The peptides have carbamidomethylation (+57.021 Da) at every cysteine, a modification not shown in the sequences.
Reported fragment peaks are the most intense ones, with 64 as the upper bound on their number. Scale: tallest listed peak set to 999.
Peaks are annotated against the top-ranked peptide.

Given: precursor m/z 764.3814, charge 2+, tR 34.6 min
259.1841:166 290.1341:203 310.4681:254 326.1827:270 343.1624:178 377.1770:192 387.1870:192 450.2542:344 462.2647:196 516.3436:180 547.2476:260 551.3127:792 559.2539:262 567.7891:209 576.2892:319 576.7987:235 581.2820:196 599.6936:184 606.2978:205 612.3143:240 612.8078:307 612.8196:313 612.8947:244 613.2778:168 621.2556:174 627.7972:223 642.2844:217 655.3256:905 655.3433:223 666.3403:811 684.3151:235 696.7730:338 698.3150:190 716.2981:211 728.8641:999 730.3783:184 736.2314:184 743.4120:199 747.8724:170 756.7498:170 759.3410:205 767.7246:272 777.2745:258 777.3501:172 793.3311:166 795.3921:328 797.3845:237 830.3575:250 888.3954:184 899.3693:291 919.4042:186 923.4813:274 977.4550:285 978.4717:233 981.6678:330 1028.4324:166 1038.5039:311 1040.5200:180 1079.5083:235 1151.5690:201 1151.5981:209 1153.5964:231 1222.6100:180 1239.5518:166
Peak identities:
y5 551.3127
y6 +D 666.3403
y7 +E 795.3921
y8 +K 923.4813
y9 +D 1038.5039
y10 +L 1151.5981
y10(2+) 576.2892
y11 +A 1222.6100
y12(2+) +S 655.3433
y13(2+) +F 728.8641
b4 377.1770
b9 977.4550
y10-17(2+) 567.7891
b11-18(2+) 559.2539
internal SALD 387.1870
Hits:
1. AFSALDKEDTGFVK: near certain, 99%
Elemental formula: C69H106N16O23
Calculated monoisotopic mass: 1526.7617 Da
Precursor error: -8.8 ppm
Explained intensity: 33%
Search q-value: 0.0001
Peptide ends: one end was not made by the enzyme

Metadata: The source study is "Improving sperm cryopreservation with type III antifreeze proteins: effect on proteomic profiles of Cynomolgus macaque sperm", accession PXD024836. Proteolysis was carried out with trypsin. Acquired on timsTOF Pro.